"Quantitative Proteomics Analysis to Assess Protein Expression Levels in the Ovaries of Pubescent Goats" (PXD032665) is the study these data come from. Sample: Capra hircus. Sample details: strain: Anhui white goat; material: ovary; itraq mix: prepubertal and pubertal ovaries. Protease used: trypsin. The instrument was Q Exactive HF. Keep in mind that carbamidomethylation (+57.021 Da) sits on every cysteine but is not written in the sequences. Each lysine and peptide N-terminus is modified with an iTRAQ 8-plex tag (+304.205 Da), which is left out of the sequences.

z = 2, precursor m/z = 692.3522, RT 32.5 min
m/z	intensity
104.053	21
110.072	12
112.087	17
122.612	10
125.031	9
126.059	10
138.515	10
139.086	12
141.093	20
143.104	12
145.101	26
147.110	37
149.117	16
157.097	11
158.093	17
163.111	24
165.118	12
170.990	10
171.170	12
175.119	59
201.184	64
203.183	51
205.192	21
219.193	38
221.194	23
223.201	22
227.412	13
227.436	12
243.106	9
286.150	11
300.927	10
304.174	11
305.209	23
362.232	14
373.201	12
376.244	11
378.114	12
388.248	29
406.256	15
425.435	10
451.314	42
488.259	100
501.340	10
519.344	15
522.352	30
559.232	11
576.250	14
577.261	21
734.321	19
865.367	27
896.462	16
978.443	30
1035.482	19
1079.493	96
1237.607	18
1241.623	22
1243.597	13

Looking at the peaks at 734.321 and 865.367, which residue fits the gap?
The interval measures 131.046 and matches methionine (M), residue mass 131.040.

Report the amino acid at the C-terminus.
The residue is arginine (R).

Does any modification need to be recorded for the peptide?
No, nothing to report.

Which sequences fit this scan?
TLMMDANQR
Assignment confidence: confident
Also possible: none close

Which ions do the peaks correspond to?
488.259: y4 | 175.119: y1 | 978.443: y8 | 865.367: y7 | 104.053: immonium M | 734.321: y6 | 158.093: y1-NH3 | 112.087: immonium R-NH3 | 896.462: b5 | 519.344: b2 | 406.256: b1 | 378.114: internal MMD | 286.150: y2-NH3 | 501.340: b2-H2O

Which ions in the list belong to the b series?
b1, b2 and b5.

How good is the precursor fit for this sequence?
Calculated m/z 692.3549 implies an error of -3.9 ppm.